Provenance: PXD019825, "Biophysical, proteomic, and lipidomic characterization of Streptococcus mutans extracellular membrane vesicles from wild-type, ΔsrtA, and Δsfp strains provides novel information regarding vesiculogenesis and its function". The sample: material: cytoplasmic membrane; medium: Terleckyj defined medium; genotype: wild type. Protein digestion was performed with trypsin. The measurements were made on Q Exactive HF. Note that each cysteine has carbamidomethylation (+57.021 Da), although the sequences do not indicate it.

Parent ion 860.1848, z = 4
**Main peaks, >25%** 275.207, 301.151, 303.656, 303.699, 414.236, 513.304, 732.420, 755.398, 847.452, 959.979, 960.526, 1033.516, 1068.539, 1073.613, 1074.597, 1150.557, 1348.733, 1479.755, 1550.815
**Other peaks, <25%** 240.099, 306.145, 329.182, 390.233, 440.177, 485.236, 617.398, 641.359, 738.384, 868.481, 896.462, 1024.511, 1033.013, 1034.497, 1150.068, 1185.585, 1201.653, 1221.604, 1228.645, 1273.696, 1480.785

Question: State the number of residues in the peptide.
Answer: Residue count: 30.

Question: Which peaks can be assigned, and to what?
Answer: y2 at 275.207, b3 at 301.151, internal-AAY at 306.145, y3 at 390.233, b4 at 414.236, internal-QNLE at 485.236, b5 at 513.304, y5 at 617.398, b6 at 641.359, y6 at 732.420, b7-NH3 at 738.384, b7 at 755.398, y7 at 847.452, b8 at 868.481, y16-NH3²⁺ at 959.979, y8 at 960.526, y17-NH3²⁺ at 1024.511, y17²⁺ at 1033.013, y17²⁺ 13C at 1033.516, y18²⁺ at 1068.539, y9 at 1073.613, y19²⁺ at 1150.068, y20²⁺ at 1185.585, y11 at 1348.733, y13 at 1550.815

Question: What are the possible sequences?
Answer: TAQLVQNLEAAYAEQQEAMFQLLDDVKDKK (99%)

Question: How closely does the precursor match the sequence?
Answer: By calculation the m/z is 860.1869, which means an error of -2.4 ppm.